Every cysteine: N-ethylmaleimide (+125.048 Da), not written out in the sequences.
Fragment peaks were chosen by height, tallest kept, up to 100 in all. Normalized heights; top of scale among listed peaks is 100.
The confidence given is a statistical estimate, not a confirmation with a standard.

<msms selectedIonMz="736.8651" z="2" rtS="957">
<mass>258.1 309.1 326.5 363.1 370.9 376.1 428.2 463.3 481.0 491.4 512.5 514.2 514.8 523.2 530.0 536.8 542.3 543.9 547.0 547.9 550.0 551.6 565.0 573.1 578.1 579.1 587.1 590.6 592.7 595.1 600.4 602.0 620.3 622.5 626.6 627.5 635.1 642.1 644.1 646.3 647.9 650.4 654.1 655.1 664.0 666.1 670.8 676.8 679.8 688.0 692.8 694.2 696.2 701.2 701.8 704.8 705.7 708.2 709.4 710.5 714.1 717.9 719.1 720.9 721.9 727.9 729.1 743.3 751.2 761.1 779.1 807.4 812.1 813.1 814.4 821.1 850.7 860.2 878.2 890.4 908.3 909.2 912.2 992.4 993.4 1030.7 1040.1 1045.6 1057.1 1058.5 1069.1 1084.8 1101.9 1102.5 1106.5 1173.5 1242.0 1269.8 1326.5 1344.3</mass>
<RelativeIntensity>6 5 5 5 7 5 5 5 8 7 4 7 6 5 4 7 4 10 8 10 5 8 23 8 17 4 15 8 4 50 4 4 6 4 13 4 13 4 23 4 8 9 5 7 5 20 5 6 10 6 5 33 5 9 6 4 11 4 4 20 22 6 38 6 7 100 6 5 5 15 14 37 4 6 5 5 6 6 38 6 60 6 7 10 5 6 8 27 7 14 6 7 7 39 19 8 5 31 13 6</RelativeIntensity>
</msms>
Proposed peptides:
* GGANAGHTIVNNYGK - 99%
Modified residues: none | Molecular formula: C62H97N21O21 | Calculated mass: 1471.7168 Da | Peptide ends: one end was not made by the enzyme
Peak annotations:
b5 370.9
b6 428.2
y4 481.0
b7-H2O 547.0
y10 2+ 551.6
b7 565.0
y5-NH3 or y11-H2O 2+ 578.1
y11 2+ 587.1
y5 595.1
b13 2+ or y12-H2O 2+ 635.1
y12 2+ 644.1
b8 666.1
y13 2+ 679.8
y6 694.2
p-H2O 2+ 727.9
b9-H2O 761.1
b9 779.1
y7 807.4
b10-H2O 860.2
b10 878.2
y8-H2O 890.4
y8 908.3
y8 isotope 909.2
b11 992.4
b11 isotope 993.4
y9 1045.6
y10 1102.5
b12 1106.5
y11 1173.5
b14 1326.5

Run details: Digestion was done with trypsin. The fragmentation method was CID, and the measurements were made on Orbitrap Fusion Lumos. Fragment m/z values are accurate only to about 0.5.